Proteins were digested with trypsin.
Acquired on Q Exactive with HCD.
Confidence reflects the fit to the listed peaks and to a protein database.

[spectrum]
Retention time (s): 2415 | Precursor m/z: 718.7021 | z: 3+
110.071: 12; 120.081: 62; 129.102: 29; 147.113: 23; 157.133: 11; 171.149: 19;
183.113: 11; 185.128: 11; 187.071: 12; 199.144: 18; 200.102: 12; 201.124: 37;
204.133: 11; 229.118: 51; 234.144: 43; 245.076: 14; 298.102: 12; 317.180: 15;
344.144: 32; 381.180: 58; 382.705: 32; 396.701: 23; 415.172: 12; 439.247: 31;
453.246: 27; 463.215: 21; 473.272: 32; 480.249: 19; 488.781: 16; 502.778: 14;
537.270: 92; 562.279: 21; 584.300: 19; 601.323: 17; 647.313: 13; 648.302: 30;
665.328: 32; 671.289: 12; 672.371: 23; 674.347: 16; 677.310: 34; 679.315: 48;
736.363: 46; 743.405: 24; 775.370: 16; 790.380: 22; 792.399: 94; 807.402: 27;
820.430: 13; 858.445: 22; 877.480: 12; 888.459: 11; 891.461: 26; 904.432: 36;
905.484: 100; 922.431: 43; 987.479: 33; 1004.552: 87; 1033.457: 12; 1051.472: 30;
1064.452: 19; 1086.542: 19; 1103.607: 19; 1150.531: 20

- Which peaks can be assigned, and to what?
  147.113 y1 +K, 234.144 y2 +S, 381.180 y3 +M(ox), 480.249 y4 +V, 537.270 y5 +G, 665.328 y6 +Q, 736.363 y7 +A, 807.402 y8 +A, 922.431 y9 +D, 1051.472 y10 +E, 1150.531 y11 +V, 185.128 b2 +LA, 679.315 b6, 792.399 b7 +L, 396.701 b7²⁺, 905.484 b8 +L, 453.246 b8²⁺, 1004.552 b9 +V, 502.778 b9²⁺, 674.347 b12²⁺ +VED, 129.102 y1-H2O, 317.180 y3-CH4SO, 473.272 y5-CH4SO, 647.313 y6-H2O, 648.302 y6-NH3, 672.371 y7-CH4SO, 743.405 y8-CH4SO, 790.380 y8-NH3, 987.479 y10-CH4SO, 1033.457 y10-H2O, 1086.542 y11-CH4SO, 775.370 b7-NH3, 888.459 b8-NH3, 157.133 a2, 171.149 internal VV-CO, 187.071 internal AD, 199.144 internal VV, 200.102 internal AQ, 201.124 internal VE-CO, 229.118 internal VE, 245.076 internal ED, 344.144 internal VED, 110.071 imm. H

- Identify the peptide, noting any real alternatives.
  LADQHNLLVVEDAAQGVM(ox)SK [secure, 99%]

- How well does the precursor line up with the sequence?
  Calculated m/z: 718.7002; error: +2.7 ppm.

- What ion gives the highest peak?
  The ion b8 gives the peak at m/z 905.484; it corresponds to the first 8 residues (LADQHNLL), charge 1+.

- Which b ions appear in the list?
  b2, b6, b7, b8, b9 and b12.

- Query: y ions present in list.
  y1, y2, y3, y4, y5, y6, y7, y8, y9, y10 and y11.